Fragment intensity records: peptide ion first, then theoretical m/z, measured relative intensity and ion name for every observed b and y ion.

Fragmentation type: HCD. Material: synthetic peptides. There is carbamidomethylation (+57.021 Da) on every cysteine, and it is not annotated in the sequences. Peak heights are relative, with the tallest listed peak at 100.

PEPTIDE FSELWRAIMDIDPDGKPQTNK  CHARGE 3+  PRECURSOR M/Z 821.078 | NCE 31
[147.113,32] [y1]
[235.108,12] [b2]
[261.156,16] [y2]
[362.203,10] [y3]
[492.759,100] [y9²⁺]
[587.315,60] [y5]
[625.305,12] [b10²⁺]
[772.431,28] [y7]
[887.458,23] [y8]
[890.452,12] [b7]
[984.511,63] [y9]
[986.485,13] [b17²⁺]
[992.999,14] [y17²⁺]
[1003.536,26] [b8]
[1099.538,26] [y10]
[1249.603,49] [b10]
[1362.688,11] [b11]
[1477.714,59] [b12]

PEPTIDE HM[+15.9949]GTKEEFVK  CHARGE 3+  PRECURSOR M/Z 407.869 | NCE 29
[147.113,100] [y1]
[246.181,32] [y2]
[285.102,27] [b2]
[286.136,2] [b5²⁺]
[342.123,6] [b3]
[350.658,12] [b6²⁺]
[390.219,7] [y6²⁺]
[393.250,25] [y3]
[415.179,24] [b7²⁺]
[440.742,2] [y7²⁺]
[443.171,17] [b4]
[469.253,19] [y8²⁺]
[488.713,21] [b8²⁺]
[522.292,35] [y4]
[538.247,5] [b9²⁺]
[542.771,10] [y9²⁺]
[571.266,10] [b5]
[651.335,48] [y5]
[700.308,2] [b6]
[779.430,8] [y6]
[829.351,7] [b7]
[976.419,2] [b8]

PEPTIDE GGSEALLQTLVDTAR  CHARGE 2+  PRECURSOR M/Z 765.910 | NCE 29
[115.050,1] [b2]
[175.119,5] [y1]
[202.082,5] [b3]
[246.156,4] [y2]
[331.125,6] [b4]
[347.204,17] [y3]
[402.162,20] [b5]
[462.231,22] [y4]
[515.246,24] [b6]
[561.299,24] [y5]
[628.330,11] [b7]
[674.383,23] [y6]
[756.389,3] [b8]
[775.431,59] [y7]
[857.436,3] [b9]
[903.489,92] [y8]
[970.520,1] [b10]
[1016.573,100] [y9]
[1129.658,42] [y10]
[1200.695,17] [y11]
[1329.737,1] [y12]

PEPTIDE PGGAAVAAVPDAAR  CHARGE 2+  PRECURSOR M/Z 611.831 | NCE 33
[155.081,62] [b2]
[175.119,71] [y1]
[212.103,65] [b3]
[283.140,54] [b4]
[317.193,24] [y3]
[354.177,80] [b5]
[453.246,32] [b6]
[524.283,15] [b7]
[529.273,37] [y5]
[563.304,17] [y13²⁺]
[595.320,18] [b8]
[628.341,21] [y6]
[699.378,46] [y7]
[770.416,100] [y8]
[869.484,54] [y9]
[940.521,25] [y10]

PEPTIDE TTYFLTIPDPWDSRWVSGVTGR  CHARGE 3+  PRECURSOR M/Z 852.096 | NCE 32
[175.119,3] [y1]
[203.103,2] [b2]
[366.166,4] [b3]
[513.234,2] [b4]
[552.799,19] [y10²⁺]
[576.310,3] [y6]
[626.318,2] [b5]
[751.879,100] [y13²⁺]
[857.918,23] [y15²⁺]
[861.458,3] [y8]
[914.460,7] [y16²⁺]
[964.984,15] [y17²⁺]
[1021.526,9] [y18²⁺]
[1095.061,5] [y19²⁺]
[1104.591,2] [y10]
[1176.592,4] [y20²⁺]

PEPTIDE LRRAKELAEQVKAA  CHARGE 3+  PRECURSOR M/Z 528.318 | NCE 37
[161.092,15] [y2]
[289.187,9] [y3]
[313.216,3] [b5²⁺]
[377.738,4] [b6²⁺]
[469.798,3] [b8²⁺]
[534.320,36] [b9²⁺]
[598.349,100] [b10²⁺]
[647.883,35] [b11²⁺]
[657.380,3] [y12²⁺]
[711.931,11] [b12²⁺]
[1067.632,3] [b9]

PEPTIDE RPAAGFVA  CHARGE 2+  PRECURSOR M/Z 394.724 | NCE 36
[189.123,10] [y2]
[227.132,1] [b5²⁺]
[254.161,2] [b2]
[300.666,1] [b6²⁺]
[325.198,2] [b3]
[396.235,4] [b4]
[453.257,77] [b5]
[600.325,100] [b6]
[699.394,4] [b7]

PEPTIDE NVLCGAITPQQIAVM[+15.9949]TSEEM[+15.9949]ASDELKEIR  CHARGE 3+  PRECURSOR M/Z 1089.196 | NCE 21
[175.119,7] [y1]
[214.119,41] [b2]
[327.203,42] [b3]
[487.233,25] [b4]
[615.292,41] [b6]
[728.376,46] [b7]
[829.424,36] [b8]
[1219.083,88] [y21²⁺]
[1269.607,100] [y22²⁺]
[1326.149,52] [y23²⁺]
[1361.667,11] [y24²⁺]
[1390.178,31] [y25²⁺]
[1470.193,26] [y26²⁺]
[1526.735,9] [y27²⁺]

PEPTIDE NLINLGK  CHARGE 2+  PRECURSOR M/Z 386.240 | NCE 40
[147.113,28] [y1]
[204.134,100] [y2]
[216.134,1] [y4²⁺]
[228.134,75] [b2]
[317.218,46] [y3]
[341.218,12] [b3]
[431.261,35] [y4]
[544.345,13] [y5]
[657.429,1] [y6]